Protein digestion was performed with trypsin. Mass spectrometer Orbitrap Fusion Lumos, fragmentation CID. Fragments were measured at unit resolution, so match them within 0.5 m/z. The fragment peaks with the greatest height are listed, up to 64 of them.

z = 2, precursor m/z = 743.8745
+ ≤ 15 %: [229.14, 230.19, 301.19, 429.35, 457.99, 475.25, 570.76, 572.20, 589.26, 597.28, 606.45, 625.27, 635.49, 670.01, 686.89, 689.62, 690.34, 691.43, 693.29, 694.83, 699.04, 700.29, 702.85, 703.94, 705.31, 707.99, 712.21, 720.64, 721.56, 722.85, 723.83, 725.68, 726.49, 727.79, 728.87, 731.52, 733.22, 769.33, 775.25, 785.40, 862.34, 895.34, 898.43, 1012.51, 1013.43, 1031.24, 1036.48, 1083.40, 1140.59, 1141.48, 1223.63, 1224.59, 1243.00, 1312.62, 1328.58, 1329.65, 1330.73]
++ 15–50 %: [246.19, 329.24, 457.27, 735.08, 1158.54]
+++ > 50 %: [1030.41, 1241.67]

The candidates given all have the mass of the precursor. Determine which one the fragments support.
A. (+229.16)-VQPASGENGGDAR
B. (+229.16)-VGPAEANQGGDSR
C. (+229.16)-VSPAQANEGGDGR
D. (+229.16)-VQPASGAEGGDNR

The peptide is (+229.16)-VQPASGENGGDAR (A). For the b and y ions, the match counts are 16 for A, 4 for B, 8 for C and 11 for D.

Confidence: 0.99
Ion assignments: y2-NH3 at 229.14; y2 at 246.19; a1 at 301.19; b1 at 329.24; a2 at 429.35; b2 at 457.27; y5 at 475.25; y6-NH3 at 572.20; y6 at 589.26; a4 at 597.28; b4 at 625.27; y7-H2O at 700.29; b5 at 712.21; p-H2O++ at 735.08; b6 at 769.33; y8 at 775.25; y9 at 862.34; b7 at 898.43; y11 at 1030.41; y11 iso1 at 1031.24; y12-NH3 at 1141.48; y12 at 1158.54; b11-H2O at 1223.63; b11-NH3 at 1224.59; b11 at 1241.67; b12 at 1312.62